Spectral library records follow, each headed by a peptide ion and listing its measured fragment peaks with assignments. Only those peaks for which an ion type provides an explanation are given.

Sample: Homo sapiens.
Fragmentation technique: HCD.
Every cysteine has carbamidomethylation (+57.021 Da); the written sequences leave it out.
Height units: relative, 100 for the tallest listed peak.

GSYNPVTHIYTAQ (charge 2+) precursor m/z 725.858
[130.051,44] y1-NH3
[136.077,98] immonium Y
[147.078,100] y1
[173.094,4] int(TA)
[201.089,12] y2-NH3
[218.116,52] y2
[278.116,39] int(YN)
[290.116,25] b3-H2O
[308.129,5] b3
[319.165,11] y3
[352.202,4] int(THI)
[404.163,10] b4-H2O
[422.171,5] b4
[435.240,12] int(PVTH)
[482.232,5] y4
[515.273,9] y9++
[548.326,30] int(PVTHI)
[711.388,12] int(PVTHIY)
[856.405,15] b8
[969.483,21] b9
[1011.533,4] y9-H2O
[1029.549,51] y9
[1132.555,19] b10
[1143.593,10] y10
[1215.589,13] b11-H2O
[1233.605,11] b11
[1286.639,12] b12-H2O
[1304.654,17] b12
Confidence in the match: confident, 99%

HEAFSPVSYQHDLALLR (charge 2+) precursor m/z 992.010
[110.071,85] immonium H
[120.081,16] immonium F
[136.075,11] immonium Y
[175.119,28] y1
[239.113,31] a2
[249.098,23] b2-H2O
[267.108,100] b2
[320.133,39] b3-H2O
[338.145,41] b3
[457.217,11] a4
[472.322,9] y4
[485.215,25] b4
[554.235,25] b5-H2O
[572.246,40] b5
[585.406,37] y5
[700.433,9] y6
[706.390,18] y12++
[749.902,9] y13++
[768.360,11] b7
[837.502,13] y7
[858.952,14] y15++
[965.548,11] y8
[983.005,13] parent-H2O++
[983.499,26] parent-NH3++
[1128.622,13] y9
[1215.651,30] y10
[1398.596,11] b12
[1411.767,92] y12
[1498.794,45] y13
[1645.883,24] y14
[1716.901,35] y15
Confidence in the match: confident, 99%

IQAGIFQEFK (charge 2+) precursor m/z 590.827
[120.082,19] immonium F
[129.103,7] y1-H2O
[147.114,6] y1
[225.124,18] b2-NH3
[242.152,43] b2
[276.137,6] int(FQ)
[294.184,9] y2
[313.186,5] b3
[405.176,8] int(FQE)
[525.278,20] y9-H2O++
[551.280,6] y4
[698.354,44] y5
[868.462,28] y7
[939.498,100] y8
[1050.541,10] y9-NH3
Confidence in the match: confident, 99%